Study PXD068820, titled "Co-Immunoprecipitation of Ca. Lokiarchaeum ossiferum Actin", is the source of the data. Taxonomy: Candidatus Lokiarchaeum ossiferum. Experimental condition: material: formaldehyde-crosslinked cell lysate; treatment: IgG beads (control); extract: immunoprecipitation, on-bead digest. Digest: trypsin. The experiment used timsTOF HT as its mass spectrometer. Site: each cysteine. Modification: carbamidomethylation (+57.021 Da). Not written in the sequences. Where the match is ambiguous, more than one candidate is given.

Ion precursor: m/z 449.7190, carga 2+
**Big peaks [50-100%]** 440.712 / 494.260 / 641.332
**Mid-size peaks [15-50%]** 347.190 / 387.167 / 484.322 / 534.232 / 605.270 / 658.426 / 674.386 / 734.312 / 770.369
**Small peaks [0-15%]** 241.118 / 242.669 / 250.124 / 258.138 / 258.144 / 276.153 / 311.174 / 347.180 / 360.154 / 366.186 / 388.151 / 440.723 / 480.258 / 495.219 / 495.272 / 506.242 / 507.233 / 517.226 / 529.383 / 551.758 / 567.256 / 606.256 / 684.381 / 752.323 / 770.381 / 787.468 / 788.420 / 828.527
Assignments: 258.144 y2-H2O+; 276.153 y2+; 347.190 y3+; 387.167 b3-H2O+; 388.151 b3-NH3+; 440.712 parent-H2O++; 494.260 y4+; 495.219 internal EFFA; 534.232 b4-H2O+; 605.270 b5-H2O+; 606.256 b5-NH3+; 641.332 y5+; 734.312 b6-H2O+; 752.323 b6+; 770.369 y6+
Hits:
  QEFFAEK: high, 99%
Chemical formula: C42H59N9O13
Mass error: +0.2 ppm
Cleavages seen: 6 of 6
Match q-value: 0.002
Source protein: Dihydrolipoyl dehydrogenase (NEF87_001197, A0ABY6HN38)
Species: Candidatus Lokiarchaeum
Measured neutral mass: 897.423 Da
Stretches of unproven order: none